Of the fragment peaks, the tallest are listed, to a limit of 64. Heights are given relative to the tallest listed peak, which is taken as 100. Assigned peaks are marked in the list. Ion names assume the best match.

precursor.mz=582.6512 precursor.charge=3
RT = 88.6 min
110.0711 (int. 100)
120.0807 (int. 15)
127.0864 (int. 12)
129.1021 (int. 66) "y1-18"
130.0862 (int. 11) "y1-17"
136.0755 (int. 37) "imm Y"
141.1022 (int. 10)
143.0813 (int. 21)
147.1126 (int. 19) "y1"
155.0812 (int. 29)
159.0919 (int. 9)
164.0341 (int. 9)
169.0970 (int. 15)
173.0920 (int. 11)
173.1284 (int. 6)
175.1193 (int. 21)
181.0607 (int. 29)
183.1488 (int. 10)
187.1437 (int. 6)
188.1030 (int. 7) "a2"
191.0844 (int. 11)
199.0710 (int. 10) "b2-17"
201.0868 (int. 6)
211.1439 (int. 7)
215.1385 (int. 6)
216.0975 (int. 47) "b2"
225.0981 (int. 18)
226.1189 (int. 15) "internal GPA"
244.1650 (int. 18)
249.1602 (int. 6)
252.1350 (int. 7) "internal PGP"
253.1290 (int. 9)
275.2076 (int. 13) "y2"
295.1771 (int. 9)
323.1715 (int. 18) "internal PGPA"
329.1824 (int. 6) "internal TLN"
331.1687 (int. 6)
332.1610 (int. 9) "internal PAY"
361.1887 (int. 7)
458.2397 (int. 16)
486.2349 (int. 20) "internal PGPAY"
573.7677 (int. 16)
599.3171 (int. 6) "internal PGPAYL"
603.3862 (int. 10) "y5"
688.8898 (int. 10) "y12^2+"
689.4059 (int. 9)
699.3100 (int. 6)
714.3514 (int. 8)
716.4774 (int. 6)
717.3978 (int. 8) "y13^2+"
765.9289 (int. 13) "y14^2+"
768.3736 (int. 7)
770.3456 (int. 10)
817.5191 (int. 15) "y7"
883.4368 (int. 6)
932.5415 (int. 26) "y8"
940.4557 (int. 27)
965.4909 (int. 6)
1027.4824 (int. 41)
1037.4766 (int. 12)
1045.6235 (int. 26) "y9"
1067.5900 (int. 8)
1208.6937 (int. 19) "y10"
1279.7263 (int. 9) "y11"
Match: SQPGPAYLDTLNTLKK (secure, 99%)
Modified residues: none
Formula: C78H128N20O25
Monoisotopic mass: 1744.9359 Da
Error: -2.4 ppm
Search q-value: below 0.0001

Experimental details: Sample source (organism): Mus musculus. The proteins underwent trypsin digestion. Instrument: Orbitrap Exploris 480, HCD.